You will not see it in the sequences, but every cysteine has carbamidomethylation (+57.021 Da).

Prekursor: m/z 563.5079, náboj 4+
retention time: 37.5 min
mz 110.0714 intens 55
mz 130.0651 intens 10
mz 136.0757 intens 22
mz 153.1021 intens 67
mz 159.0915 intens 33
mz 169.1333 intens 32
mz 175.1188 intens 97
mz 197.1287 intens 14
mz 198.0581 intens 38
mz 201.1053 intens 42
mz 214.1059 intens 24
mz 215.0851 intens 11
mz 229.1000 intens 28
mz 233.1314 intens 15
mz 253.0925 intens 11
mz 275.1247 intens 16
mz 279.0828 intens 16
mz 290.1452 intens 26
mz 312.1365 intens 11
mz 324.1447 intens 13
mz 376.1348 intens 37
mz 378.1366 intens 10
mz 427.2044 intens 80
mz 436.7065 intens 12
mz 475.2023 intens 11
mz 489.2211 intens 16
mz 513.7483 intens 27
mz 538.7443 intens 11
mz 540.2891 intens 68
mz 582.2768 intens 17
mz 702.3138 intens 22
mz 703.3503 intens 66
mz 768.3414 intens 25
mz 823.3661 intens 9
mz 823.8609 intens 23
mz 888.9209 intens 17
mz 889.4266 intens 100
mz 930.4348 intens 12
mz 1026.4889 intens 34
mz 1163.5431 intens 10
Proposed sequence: VPMM[Oxidation]LQDQEHHWYLHDR, toss-up; VPM[Oxidation]MLQDQEHHWYLHDR, toss-up
Source protein: Kallistatin (SERPINA4, P29622)
Location: 243-259
Taxon: Homo sapiens
Measured neutral mass: 2250.002 Da
Marked peaks (top candidate):
mz 110.0714 intens 55 (H immonium)
mz 130.0651 intens 10 (?)
mz 136.0757 intens 22 (Y immonium)
mz 153.1021 intens 67 (?)
mz 159.0915 intens 33 (W immonium)
mz 169.1333 intens 32 (a2)
mz 175.1188 intens 97 (y1)
mz 197.1287 intens 14 (b2)
mz 198.0581 intens 38 (?)
mz 201.1053 intens 42 (int. PM-CO)
mz 214.1059 intens 24 (y3 2+)
mz 215.0851 intens 11 (?)
mz 229.1000 intens 28 (int. PM)
mz 233.1314 intens 15 (?)
mz 253.0925 intens 11 (int. HD)
mz 275.1247 intens 16 (int. HH)
mz 279.0828 intens 16 (int. MM[Oxidation])
mz 290.1452 intens 26 (y2)
mz 312.1365 intens 11 (?)
mz 324.1447 intens 13 (int. HW)
mz 376.1348 intens 37 (int. PMM[Oxidation])
mz 378.1366 intens 10 (?)
mz 427.2044 intens 80 (y3)
mz 436.7065 intens 12 (y6-NH3 2+)
mz 475.2023 intens 11 (b4)
mz 489.2211 intens 16 (int. PMM[Oxidation]L)
mz 513.7483 intens 27 (y7 2+)
mz 538.7443 intens 11 (y16 4+)
mz 540.2891 intens 68 (y4)
mz 582.2768 intens 17 (y8 2+)
mz 702.3138 intens 22 (y10-NH3 2+)
mz 703.3503 intens 66 (y5)
mz 768.3414 intens 25 (y11 2+)
mz 823.3661 intens 9 (y12-H2O 2+)
mz 823.8609 intens 23 (y12-NH3 2+)
mz 888.9209 intens 17 (y13 2+)
mz 889.4266 intens 100 (y6)
mz 930.4348 intens 12 (?)
mz 1026.4889 intens 34 (y7)
mz 1163.5431 intens 10 (y8)

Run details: Origin (species): Homo sapiens. Digestion was done with trypsin. Fragmentation: HCD.